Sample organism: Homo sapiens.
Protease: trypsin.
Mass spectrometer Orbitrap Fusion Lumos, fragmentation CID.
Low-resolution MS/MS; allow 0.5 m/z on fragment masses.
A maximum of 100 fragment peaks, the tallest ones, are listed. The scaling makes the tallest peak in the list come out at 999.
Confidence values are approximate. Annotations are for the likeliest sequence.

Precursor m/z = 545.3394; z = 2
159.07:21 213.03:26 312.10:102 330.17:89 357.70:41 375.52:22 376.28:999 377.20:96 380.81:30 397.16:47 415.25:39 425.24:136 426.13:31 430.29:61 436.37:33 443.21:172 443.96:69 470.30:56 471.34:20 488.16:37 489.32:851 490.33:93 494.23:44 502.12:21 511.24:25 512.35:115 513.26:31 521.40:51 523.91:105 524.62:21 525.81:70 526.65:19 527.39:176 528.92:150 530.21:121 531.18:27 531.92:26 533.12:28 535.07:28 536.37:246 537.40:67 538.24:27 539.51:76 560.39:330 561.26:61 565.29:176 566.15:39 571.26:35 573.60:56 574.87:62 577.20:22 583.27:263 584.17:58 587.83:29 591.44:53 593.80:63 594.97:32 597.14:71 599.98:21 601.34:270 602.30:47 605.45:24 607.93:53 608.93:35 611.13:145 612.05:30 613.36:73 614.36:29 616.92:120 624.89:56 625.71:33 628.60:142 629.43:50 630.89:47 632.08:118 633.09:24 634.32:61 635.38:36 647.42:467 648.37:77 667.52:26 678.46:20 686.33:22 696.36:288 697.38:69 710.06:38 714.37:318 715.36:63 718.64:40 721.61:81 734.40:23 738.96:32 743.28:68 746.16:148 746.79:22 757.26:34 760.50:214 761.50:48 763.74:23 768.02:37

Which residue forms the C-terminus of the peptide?
That is lysine (K).

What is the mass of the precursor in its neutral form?
From (m/z − 1.00728) × 2 we get 1088.664 Da.

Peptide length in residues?
A total of 8 residues.

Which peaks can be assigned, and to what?
  213.03 b2-18
  312.10 b3-18
  330.17 b3
  376.28 y1
  377.20 y1 iso1
  425.24 b4-18
  426.13 b4-18 iso1
  443.21 b4
  489.32 y2
  490.33 y2 iso1
  512.35 b5-18
  513.26 b5-18 iso1
  530.21 b5
  531.18 b5 iso1
  536.37 prec-18(2+)
  560.39 y3
  561.26 y3 iso1
  583.27 b6-18
  584.17 b6-18 iso1
  601.34 b6
  602.30 b6 iso1
  647.42 y4
  648.37 y4 iso1
  696.36 b7-18
  697.38 b7-18 iso1
  714.37 b7
  715.36 b7 iso1
  760.50 y5
  761.50 y5 iso1

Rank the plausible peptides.
#1 ETVLSALK[+229.1629] (0.99)

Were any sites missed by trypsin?
None.

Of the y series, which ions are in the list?
y1, y2, y3, y4 and y5.

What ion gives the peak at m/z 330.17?
m/z 330.17 = b3; the first 3 residues (ETV), charge 1+.